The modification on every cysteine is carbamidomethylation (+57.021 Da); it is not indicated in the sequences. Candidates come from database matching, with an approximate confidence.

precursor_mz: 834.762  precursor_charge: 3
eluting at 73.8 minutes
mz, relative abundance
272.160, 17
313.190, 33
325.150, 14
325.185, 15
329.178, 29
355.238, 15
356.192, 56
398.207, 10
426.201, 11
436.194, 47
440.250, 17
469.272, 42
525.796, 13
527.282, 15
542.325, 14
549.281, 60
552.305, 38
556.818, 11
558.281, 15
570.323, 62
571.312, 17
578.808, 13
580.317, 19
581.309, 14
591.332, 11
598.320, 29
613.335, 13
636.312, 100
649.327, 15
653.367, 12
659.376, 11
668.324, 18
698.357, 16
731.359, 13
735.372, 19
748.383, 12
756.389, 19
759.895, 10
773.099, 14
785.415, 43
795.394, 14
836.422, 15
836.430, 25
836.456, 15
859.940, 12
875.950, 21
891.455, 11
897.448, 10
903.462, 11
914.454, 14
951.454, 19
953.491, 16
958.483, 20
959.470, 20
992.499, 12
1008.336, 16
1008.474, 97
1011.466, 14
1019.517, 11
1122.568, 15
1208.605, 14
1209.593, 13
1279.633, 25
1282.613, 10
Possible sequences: {"[Acetyl]-AIQLTQSPASLAASLGDTVSITCR": "90%"}
Modified residues: acetylation on the N-terminus
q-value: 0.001
Neutral mass: 2501.264 Da
Order not shown by the fragments: A1-Q6, P8-A12, S14-L15, T22-R24
Peak annotations: 436.19 [y3], 549.28 [y4], 636.31 [y5], 735.37 [y6], 836.43 [y7], 951.45 [y8], 1008.47 [y9], 1208.61 [y11], 1279.63 [y12], 859.94 [y17^2], 903.46 [y18^2], 958.48 [y19-H2O^2], 552.31 [b5-NH3], 272.16 [internal ASL], 440.25 [internal PASLA]

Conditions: Proteolysis was carried out with trypsin. The instrument in this experiment was maXis.